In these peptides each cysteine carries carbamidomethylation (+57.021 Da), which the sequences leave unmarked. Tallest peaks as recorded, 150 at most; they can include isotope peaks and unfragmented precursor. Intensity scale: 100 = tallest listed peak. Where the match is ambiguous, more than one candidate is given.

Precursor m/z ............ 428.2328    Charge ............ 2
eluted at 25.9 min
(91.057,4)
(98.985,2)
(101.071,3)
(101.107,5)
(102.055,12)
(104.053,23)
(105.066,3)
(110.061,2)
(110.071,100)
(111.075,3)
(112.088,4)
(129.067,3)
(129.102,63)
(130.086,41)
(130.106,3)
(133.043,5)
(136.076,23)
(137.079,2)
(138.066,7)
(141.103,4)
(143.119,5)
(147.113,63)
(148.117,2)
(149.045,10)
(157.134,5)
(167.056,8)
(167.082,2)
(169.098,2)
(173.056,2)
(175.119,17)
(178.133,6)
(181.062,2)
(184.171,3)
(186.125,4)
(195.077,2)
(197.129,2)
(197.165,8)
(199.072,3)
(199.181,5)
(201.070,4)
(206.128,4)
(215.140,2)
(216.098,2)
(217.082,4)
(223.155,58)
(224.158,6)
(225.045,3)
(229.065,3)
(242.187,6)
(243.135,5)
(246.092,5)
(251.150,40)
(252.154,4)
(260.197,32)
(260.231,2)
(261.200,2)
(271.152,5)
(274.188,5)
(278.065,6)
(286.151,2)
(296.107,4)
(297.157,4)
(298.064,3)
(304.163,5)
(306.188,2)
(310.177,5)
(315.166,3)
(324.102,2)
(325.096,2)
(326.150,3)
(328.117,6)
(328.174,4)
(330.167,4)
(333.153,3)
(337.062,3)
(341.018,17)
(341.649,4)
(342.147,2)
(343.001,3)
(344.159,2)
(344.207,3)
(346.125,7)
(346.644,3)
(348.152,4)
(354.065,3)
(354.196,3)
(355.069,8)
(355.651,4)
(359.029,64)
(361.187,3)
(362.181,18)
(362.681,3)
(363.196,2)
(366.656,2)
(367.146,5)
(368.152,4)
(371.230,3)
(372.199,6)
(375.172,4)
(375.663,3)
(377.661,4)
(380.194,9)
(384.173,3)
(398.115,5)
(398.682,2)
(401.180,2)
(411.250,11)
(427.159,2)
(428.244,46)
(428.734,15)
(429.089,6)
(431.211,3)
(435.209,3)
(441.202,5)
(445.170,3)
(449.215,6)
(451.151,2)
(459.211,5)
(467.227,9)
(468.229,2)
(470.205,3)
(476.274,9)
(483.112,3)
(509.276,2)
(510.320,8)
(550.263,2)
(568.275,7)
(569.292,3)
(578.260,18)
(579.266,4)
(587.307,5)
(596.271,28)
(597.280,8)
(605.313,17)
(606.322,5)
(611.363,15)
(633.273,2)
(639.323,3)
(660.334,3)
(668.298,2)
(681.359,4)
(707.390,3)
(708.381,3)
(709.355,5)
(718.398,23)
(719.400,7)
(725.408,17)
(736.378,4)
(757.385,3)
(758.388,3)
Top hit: HIESELK (0.99)
Modified residues: none | Calculated monoisotopic mass: 854.4498 Da | Mass error: +1.5 ppm | Explained intensity: 53% | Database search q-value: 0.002 | From protein: Proteasomal ATPase-associated factor 1 (A0A8R2ANJ9) | Residues: 76-82 | Organism: Bombyx mori | Order not shown by the fragments: none
Fragment annotation:
147.113  y1
260.197  y2
476.274  y4
605.313  y5
718.398  y6
251.150  b2
380.194  b3
467.227  b4
596.271  b5
709.355  b6
129.102  y1-18
130.086  y1-17
242.187  y2-18
371.230  y3-18
587.307  y5-18
362.181  b3-18
449.215  b4-18
578.260  b5-18
223.155  a2
568.275  a5
681.359  a6
199.072  ES-18 internal
215.140  IE-28 internal
217.082  ES internal
243.135  IE internal
328.117  ESE-18 internal
330.167  IES internal
346.125  ESE internal
459.211  IESE internal
101.107  Imm-K
102.055  Imm-E
110.071  Imm-H
111.075  Imm-H isotope
130.106  y1-18 isotope
148.117  y1 isotope
224.158  a2 isotope
252.154  b2 isotope
261.200  y2 isotope
468.229  b4 isotope
579.266  b5-18 isotope
597.280  b5 isotope
606.322  y5 isotope
719.400  y6 isotope

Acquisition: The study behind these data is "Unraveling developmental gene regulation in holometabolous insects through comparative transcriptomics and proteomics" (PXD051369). The sample is from Bombyx mori. Conditions of this sample: material: whole animal; time: egg, freshly laid (white); stage: egg. The protease here was trypsin. The peptide ions were fragmented by HCD; the mass spectrometer was Orbitrap Exploris 480.